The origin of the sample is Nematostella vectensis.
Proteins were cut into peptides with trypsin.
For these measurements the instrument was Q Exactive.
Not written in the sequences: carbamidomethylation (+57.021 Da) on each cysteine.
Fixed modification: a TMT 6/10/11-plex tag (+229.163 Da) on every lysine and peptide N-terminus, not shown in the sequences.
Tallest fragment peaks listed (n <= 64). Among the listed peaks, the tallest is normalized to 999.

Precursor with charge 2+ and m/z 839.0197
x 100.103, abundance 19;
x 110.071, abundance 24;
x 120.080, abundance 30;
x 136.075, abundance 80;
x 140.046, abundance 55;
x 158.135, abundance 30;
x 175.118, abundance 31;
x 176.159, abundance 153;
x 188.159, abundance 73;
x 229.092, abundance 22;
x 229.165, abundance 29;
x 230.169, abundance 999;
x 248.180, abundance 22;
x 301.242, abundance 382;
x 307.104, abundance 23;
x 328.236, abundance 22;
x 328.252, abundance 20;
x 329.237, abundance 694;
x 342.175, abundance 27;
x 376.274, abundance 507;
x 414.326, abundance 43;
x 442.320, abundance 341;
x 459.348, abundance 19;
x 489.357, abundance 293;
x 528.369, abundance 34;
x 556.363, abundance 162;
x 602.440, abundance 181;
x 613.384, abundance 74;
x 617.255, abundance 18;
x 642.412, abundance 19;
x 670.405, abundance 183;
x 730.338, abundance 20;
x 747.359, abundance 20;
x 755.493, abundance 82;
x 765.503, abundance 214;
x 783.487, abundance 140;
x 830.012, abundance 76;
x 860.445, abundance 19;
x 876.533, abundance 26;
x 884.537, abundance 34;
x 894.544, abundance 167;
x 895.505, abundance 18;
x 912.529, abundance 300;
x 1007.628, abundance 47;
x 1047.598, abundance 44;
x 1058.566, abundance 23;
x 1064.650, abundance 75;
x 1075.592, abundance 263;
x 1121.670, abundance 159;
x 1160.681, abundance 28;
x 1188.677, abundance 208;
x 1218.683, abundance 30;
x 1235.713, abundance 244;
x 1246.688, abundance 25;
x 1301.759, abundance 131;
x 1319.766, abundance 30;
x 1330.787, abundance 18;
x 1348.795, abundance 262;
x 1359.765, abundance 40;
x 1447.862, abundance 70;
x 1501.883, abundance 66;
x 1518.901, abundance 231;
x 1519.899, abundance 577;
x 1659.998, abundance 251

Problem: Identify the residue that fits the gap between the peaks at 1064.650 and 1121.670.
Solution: Observed difference: 57.020. Matching residue: glycine (G). Residue mass: 57.021.

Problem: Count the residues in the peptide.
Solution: 11 amino acid residues.

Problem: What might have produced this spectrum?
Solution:
  VINGGIEYLLK [0.99]

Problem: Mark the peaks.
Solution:
- 376.274: y1
- 489.357: y2
- 602.440: y3
- 765.503: y4
- 894.544: y5
- 1007.628: y6
- 1064.650: y7
- 1121.670: y8
- 1235.713: y9
- 1348.795: y10
- 329.237: b1
- 442.320: b2
- 556.363: b3
- 613.384: b4
- 670.405: b5
- 783.487: b6
- 912.529: b7
- 1075.592: b8
- 1188.677: b9
- 1301.759: b10
- 876.533: y5-H2O
- 1218.683: y9-NH3
- 1330.787: y10-H2O
- 895.505: b7-NH3
- 1058.566: b8-NH3
- 301.242: a1
- 414.326: a2
- 528.369: a3
- 642.412: a5
- 755.493: a6
- 884.537: a7
- 1047.598: a8
- 1160.681: a9
- 830.012: prec-H2O 2+
- 229.092: int. NGG
- 342.175: int. INGG
- 136.075: imm. Y
- 230.169: cleaved tag

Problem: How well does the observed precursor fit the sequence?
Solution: Calculated m/z 839.0212 implies an error of -1.8 ppm.

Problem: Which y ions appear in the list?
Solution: y1, y2, y3, y4, y5, y6, y7, y8, y9 and y10.

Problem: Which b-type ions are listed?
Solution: b1, b2, b3, b4, b5, b6, b7, b8, b9 and b10.